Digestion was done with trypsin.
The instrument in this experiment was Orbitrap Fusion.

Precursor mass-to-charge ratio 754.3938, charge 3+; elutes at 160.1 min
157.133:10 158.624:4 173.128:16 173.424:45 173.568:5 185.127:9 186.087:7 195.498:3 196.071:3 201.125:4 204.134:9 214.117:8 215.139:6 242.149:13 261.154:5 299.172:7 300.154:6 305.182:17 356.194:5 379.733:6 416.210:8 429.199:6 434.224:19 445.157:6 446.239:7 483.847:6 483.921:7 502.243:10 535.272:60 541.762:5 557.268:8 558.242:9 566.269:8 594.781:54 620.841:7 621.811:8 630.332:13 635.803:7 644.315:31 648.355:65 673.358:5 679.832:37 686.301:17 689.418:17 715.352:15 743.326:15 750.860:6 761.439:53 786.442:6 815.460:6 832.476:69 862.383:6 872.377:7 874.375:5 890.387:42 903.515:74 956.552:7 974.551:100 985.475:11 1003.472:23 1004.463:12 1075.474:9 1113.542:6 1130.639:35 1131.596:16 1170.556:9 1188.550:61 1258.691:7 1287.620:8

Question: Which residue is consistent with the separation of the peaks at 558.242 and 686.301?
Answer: The spacing of 128.059 matches glutamine (Q), whose residue mass is 128.059.

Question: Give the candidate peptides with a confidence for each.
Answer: IADEEQGFLQGVAAALLTETGK (99%)

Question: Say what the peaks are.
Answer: y10 974.551, y9 903.515, y8 832.476, y6 648.355, b11 1188.550, y5 535.272, y7 761.439, b8 890.387, y12 1130.639, b9 1003.472, y4 434.224, b6 686.301, y3 305.182, b7 743.326, int. LQ 242.149, a2 157.133, y2 204.134, b5 558.242, b2 185.127, b12 1287.620, int. AAA 214.117, y4-H2O 416.210, b8-H2O 872.377, y13 1258.691, int. QGFL 446.239, int. QG 186.087, int. LQG 299.172, b3 300.154, int. LT 215.139, int. ADEE 445.157, b4 429.199, int. QGVA 356.194